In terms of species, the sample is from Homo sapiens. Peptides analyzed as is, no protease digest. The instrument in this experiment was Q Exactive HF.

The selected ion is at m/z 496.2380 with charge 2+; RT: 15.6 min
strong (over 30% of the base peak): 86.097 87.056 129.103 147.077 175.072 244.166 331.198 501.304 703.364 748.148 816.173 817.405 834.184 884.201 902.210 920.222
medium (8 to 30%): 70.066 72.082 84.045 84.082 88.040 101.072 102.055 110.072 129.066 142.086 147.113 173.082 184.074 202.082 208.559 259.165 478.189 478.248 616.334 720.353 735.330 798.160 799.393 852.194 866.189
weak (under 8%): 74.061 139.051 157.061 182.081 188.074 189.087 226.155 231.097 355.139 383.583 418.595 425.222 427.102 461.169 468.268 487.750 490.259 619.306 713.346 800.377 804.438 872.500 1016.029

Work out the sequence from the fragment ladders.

Precursor at m/z 496.2380 and 2+, hence neutral mass 990.461 Da.

Series: y; read from: C-terminus; start: water plus a proton (19.018):
y1 147.113: +128.095 = K
y2 244.166: +97.053 = P
y3 331.198: +87.032 = S
y5 501.304: +170.106 = a gap consistent with A + V, or G + L/I
y6 616.334: +115.030 = D
y7 703.364: +87.030 = S
y8 817.405: +114.041 = N
How far from the last y ion to MH+? 174.06 = a gap consistent with A + C, or S + S

Reading, N- to C-terminus: [174.06 Da]NSD[170.106 Da]SPK (unresolved stretches are given as masses).

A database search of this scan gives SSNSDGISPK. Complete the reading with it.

The gap of 174.06 is SS, calculated 174.064.
The gap of 170.106 is GI, calculated 170.106.
Total: 990.462 Da calculated, 990.461 Da from the precursor.

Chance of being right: 99%
Annotated peaks:
70.066 imm P
84.082 imm K-NH3
86.097 imm L/I
87.056 imm N
88.040 imm D
129.103 y1-H2O
147.077 a2
147.113 y1
157.061 b2-H2O
175.072 b2
226.155 y2-H2O
244.166 y2
331.198 y3
501.304 y5
616.334 y6
703.364 y7
799.393 y8-H2O
800.377 y8-NH3
817.405 y8